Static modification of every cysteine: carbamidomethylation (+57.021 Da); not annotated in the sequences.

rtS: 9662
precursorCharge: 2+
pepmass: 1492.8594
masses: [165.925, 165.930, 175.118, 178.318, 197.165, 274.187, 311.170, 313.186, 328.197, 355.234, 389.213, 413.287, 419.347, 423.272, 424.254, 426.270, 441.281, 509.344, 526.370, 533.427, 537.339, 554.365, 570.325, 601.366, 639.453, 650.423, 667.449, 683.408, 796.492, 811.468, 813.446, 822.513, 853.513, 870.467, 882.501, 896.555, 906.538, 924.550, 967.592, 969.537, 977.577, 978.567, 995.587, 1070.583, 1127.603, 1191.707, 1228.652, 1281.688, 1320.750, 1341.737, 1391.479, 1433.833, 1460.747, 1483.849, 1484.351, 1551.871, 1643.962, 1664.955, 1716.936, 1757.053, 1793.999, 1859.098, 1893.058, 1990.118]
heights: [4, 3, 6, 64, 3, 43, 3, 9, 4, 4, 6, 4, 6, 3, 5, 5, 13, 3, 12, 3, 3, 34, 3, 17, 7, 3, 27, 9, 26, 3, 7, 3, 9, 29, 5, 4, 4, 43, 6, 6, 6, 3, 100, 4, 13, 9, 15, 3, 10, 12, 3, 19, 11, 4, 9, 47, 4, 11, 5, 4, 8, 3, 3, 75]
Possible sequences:
1) KAQLIIEGAAPVELPILTGTVGPDVIDVR [confident]
Intensity explained: 84%; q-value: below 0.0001
Fragment assignments:
  175.118 y1
  274.187 y2
  389.213 y3
  601.366 y5
  813.446 y7
  870.467 y8
  969.537 y9
  1070.583 y10
  1127.603 y11
  1228.652 y12
  1341.737 y13
  1551.871 y15
  1664.955 y16
  1793.999 y17
  1893.058 y18
  1990.118 y19
  328.197 b3
  441.281 b4
  554.365 b5
  667.449 b6
  796.492 b7
  853.513 b8
  924.550 b9
  995.587 b10
  1191.707 b12
  1320.750 b13
  1433.833 b14
  1643.962 b16
  1757.053 b17
  311.170 b3-NH3
  423.272 b4-H2O
  424.254 b4-NH3
  537.339 b5-NH3
  650.423 b6-NH3
  906.538 b9-H2O
  977.577 b10-H2O
  978.567 b10-NH3
  413.287 a4
  526.370 a5
  639.453 a6
  896.555 a9
  967.592 a10
  1483.849 prec-H2O^2
  1484.351 prec-NH3^2
  313.186 int(AQL)
  355.234 int(QLI)
  426.270 int(AQLI)

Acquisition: The sample: organism: Homo sapiens; method: Orbitrap Fusion Lumos, trypsin digest, EThcD. The proteins underwent trypsin digestion. Fragmentation | HCD.